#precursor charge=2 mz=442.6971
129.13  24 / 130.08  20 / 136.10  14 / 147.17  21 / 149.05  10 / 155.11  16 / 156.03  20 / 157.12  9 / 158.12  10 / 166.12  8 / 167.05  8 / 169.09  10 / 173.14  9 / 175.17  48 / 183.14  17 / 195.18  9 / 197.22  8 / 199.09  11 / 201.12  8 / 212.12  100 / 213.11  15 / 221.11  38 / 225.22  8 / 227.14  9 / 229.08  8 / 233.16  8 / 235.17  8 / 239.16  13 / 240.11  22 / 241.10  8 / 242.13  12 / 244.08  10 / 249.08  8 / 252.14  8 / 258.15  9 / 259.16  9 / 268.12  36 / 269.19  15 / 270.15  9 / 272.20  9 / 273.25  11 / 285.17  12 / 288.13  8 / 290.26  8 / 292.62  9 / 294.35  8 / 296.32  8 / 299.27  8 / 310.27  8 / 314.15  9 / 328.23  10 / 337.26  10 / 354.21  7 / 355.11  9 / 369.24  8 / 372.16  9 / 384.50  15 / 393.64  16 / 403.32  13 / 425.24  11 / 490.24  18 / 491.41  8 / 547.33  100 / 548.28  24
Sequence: GS[+79.9663]LGSLDR, 99%
Modifications: phosphorylation on S2
Elemental formula: C32H58N11O16P
Theoretical neutral mass: 883.3801 Da
Bonds covered: 6 of 7
Measured neutral mass: 883.380 Da
Residues the ladder does not order: G1-S2
Peak annotations:
y1 175.17
b2 225.22
b3-H3PO4 240.11
y2 290.26
a3 310.27
y3 403.32
y4 490.24
y5 547.33
y5 iso1 548.28

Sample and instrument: The sample was taken from Mus musculus. Spectra from Orbitrap Fusion Lumos. Fragment m/z values are accurate only to about 0.5.